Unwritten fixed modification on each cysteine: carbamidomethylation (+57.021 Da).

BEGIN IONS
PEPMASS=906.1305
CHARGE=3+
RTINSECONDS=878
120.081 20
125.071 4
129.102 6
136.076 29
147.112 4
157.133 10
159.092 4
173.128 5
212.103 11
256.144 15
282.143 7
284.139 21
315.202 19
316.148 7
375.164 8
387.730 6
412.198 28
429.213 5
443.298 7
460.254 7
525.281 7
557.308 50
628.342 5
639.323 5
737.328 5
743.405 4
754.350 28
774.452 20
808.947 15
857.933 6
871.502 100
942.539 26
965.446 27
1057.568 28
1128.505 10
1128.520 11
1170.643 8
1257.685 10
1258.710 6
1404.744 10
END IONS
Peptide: ALPWQLNDPNYFSIDAPPSFKPAK
Conf.: fairly high, 90%
Calculated monoisotopic mass: 2715.3697 Da; Cleavages seen: 10 of 23; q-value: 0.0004
Labelled peaks: 120.081 [imm(F)] | 129.102 [y1-H2O] | 136.076 [imm(Y)] | 147.112 [y1] | 157.133 [a2] | 159.092 [imm(W)] | 212.103 [internal PN] | 256.144 [internal PW-CO] | 282.143 [internal PPS] | 284.139 [internal PW] | 315.202 [y3] | 316.148 [internal SID] | 375.164 [internal PNY] | 387.730 [y7^2] | 412.198 [internal PWQ] | 429.213 [internal PPSF] | 443.298 [y4] | 460.254 [internal PSFK] | 525.281 [internal LPWQ] | 557.308 [internal PPSFK] | 628.342 [internal PSFKPA] | 639.323 [internal PWQLN] | 754.350 [internal PWQLND] | 774.452 [y7] | 871.502 [y8] | 942.539 [y9] | 1057.568 [y10] | 1170.643 [y11] | 1257.685 [y12] | 1404.744 [y13]

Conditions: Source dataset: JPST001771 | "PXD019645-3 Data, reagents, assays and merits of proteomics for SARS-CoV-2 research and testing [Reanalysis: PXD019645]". Sample conditions: material: cells. The peptides result from digestion with trypsin. Data were collected on Orbitrap Fusion Lumos.